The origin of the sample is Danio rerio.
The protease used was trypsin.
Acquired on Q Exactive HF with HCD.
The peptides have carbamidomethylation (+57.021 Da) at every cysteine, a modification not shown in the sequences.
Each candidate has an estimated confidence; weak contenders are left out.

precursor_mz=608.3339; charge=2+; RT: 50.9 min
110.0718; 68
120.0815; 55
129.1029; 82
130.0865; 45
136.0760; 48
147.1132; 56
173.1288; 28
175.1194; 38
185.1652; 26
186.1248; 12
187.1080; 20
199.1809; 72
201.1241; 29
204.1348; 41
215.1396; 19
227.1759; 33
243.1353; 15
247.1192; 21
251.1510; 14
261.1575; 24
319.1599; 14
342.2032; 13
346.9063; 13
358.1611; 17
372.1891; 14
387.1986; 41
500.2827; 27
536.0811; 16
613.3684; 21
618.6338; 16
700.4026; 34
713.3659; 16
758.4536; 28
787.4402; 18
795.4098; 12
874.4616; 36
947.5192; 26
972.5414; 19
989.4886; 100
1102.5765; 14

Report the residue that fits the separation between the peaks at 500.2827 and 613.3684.
Subtraction gives 113.0857, which matches the residue mass of leucine or isoleucine (L/I) (113.0841).

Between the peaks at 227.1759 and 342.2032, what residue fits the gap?
Delta = 115.0273; match: aspartate (D) (residue mass 115.0269).

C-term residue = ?
R, that is, arginine.

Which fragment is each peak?
y(1) +R 175.1194, y(3) +PD 387.1986, y(4) +L 500.2827, y(5) +I 613.3684, y(6) +S 700.4026, y(7) +S 787.4402, y(8) +S 874.4616, y(9) +D 989.4886, y(10) +L 1102.5765, b(2) +LL 227.1759, b(3) +D 342.2032, a(2) 199.1809

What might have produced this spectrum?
{"LLDSSSILPDR": 0.99}

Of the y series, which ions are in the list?
y1, y3, y4, y5, y6, y7, y8, y9 and y10.

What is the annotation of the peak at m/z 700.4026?
The signal at m/z 700.4026 is annotated y(6): the last 6 residues (SILPDR), charge 1+.

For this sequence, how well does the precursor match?
Referenced to the computed m/z of 608.3326, the error is +2.1 ppm.